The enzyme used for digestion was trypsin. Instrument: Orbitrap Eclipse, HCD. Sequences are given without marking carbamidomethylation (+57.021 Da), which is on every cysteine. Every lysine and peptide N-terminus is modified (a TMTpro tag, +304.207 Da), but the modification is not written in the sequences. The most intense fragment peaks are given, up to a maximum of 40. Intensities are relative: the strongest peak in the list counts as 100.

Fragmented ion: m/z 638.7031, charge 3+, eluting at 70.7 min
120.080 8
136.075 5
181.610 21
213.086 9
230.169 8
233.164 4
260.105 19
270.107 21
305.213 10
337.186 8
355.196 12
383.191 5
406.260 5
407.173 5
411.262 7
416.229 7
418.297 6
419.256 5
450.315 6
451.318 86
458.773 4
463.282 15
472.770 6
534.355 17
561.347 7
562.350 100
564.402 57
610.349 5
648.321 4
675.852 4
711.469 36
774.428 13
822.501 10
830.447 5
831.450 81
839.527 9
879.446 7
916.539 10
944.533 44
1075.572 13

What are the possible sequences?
{"TGVPDGIMQFIK": "99%"}

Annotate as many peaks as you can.
120.080,immonium F
213.086,internal PD
260.105,internal MQ
270.107,internal PDG
305.213,whole tag
383.191,internal PDGI
406.260,b1
407.173,internal MQF
451.318,y1
463.282,b2
534.355,a3
562.350,b3
564.402,y2
711.469,y3
774.428,b5
822.501,y4-NH3
831.450,b6
839.527,y4
916.539,a7
944.533,b7
1075.572,b8

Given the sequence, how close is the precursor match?
The calculated m/z equals 638.7053; accordingly, the error equals -3.5 ppm.